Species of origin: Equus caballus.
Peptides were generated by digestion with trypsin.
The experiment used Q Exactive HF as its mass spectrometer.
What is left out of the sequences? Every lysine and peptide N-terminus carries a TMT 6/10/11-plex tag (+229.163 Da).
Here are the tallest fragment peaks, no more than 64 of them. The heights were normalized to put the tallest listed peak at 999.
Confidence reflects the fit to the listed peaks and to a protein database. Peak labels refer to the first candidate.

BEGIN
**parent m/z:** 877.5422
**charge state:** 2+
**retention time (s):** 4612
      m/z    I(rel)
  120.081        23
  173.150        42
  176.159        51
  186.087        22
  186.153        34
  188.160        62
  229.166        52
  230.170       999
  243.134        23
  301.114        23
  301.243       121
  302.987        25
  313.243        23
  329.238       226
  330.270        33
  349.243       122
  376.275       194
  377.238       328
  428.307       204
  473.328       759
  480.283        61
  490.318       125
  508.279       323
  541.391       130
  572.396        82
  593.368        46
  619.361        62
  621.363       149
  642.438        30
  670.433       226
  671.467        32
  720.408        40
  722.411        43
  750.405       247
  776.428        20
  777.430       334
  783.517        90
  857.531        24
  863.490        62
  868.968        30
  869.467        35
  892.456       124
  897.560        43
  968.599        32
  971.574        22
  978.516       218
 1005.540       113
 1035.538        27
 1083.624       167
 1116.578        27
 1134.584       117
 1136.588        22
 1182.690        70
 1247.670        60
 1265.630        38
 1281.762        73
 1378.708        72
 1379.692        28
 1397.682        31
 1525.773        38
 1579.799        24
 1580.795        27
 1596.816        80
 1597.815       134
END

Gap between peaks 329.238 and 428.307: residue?
A gap of 99.069 fits valine (V), residue mass 99.068.

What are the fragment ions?
376.275: y1
473.328: y2
572.396: y3
671.467: y4
857.531: y6
971.574: y7
329.238: b1
428.307: b2
541.391: b3
670.433: b4
783.517: b5
897.560: b6
968.599: b7
1083.624: b8
1182.690: b9
1281.762: b10
301.243: a1
642.438: a4
301.114: int. NAD
230.170: tag ion

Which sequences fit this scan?
VVLELNADVVPK
Confidence: secure, 99%
Likely interfering peptide: FMIELDGTENK, 2+, precursor 877.97. Ions: y2 490.318, b2 508.279, y3 619.361, b3 621.363, y4 720.408, b4 750.405, y5 777.430, b5 863.490, y6 892.456, b6 978.516, y7 1005.540, b7 1035.538, y8 1134.584, b8 1136.588, y9 1247.670, b9 1265.630, y10 1378.708